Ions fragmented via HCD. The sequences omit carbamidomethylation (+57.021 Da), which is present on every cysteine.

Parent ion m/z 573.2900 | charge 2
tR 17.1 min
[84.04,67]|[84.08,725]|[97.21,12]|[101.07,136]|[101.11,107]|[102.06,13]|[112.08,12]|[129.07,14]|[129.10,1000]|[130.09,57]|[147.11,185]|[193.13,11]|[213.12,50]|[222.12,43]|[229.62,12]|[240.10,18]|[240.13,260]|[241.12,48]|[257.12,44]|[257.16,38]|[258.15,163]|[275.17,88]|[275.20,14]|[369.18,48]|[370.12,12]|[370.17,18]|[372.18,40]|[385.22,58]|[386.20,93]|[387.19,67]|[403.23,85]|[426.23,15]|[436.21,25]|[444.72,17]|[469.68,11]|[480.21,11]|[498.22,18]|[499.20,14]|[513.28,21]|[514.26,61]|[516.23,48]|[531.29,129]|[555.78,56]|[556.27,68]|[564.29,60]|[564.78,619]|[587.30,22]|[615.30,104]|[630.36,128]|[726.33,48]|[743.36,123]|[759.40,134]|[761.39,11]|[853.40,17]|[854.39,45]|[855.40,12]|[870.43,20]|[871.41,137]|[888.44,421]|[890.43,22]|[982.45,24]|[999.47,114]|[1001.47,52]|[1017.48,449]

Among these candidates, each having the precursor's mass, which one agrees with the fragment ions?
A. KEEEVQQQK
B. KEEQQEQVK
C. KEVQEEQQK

A fits best.

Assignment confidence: 0.90
Labelled peaks:
* 129.10 = y(1)-H2O
* 84.08 = imm. K-NH3
* 564.78 = precursor-NH3 2+
* 1017.48 = y(8)
* 888.44 = y(7)
* 240.13 = b(2)-H2O
* 147.11 = y(1)
* 258.15 = b(2)
* 871.41 = b(7)
* 101.07 = imm. Q
* 759.40 = y(6)
* 531.29 = y(4)
* 630.36 = y(5)
* 743.36 = b(6)
* 999.47 = b(8)
* 101.11 = a(1)
* 615.30 = b(5)
* 386.20 = y(3)-NH3
* 275.17 = y(2)
* 403.23 = y(3)
* 84.04 = imm. E-H2O
* 387.19 = b(3)
* 514.26 = y(4)-NH3
* 564.29 = precursor-H2O 2+
* 385.22 = y(3)-H2O
* 130.09 = y(1)-NH3
* 369.18 = b(3)-H2O
* 726.33 = b(6)-NH3
* 516.23 = b(4)
* 241.12 = b(2)-NH3
* 854.39 = b(7)-NH3
* 257.12 = internal-QQ
* 372.18 = b(6) 2+
* 257.16 = y(2)-H2O
* 436.21 = b(7) 2+
* 982.45 = b(8)-NH3
* 587.30 = a(5)
* 513.28 = y(4)-H2O
* 870.43 = y(7)-H2O
* 498.22 = b(4)-H2O
* 370.17 = b(3)-NH3
* 444.72 = y(7) 2+
* 499.20 = b(4)-NH3
* 102.06 = imm. E